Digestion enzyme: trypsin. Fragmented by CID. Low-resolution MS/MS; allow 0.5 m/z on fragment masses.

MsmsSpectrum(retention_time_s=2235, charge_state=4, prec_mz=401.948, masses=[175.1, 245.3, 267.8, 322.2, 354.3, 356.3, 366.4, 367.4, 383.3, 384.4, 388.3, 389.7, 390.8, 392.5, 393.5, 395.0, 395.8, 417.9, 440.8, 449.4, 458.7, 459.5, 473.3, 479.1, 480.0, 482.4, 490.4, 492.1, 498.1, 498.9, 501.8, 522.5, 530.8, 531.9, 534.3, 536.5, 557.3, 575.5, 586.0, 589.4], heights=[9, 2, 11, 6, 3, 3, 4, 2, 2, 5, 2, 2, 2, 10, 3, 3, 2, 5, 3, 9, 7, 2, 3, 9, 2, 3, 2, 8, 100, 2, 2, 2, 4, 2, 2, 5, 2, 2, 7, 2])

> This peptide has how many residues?
Length: 13 residues.

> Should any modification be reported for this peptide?
Nope.

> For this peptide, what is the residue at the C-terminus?
R (arginine).

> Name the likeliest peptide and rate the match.
IGDKEVEYHPDFR, 99%

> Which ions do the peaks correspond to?
175.1 is y(1) | 322.2 is y(2) | 267.8 is y(4)²⁺ | 417.9 is y(6)²⁺ | 482.4 is y(7)²⁺ | 479.1 is y(11)³⁺ | 498.1 is y(12)³⁺ | 536.5 is b(9)²⁺ | 492.1 is y(12)-H2O³⁺

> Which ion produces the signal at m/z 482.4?
Peak at m/z 482.4, assigned y(7)²⁺: the last 7 residues (EYHPDFR), charge 2+.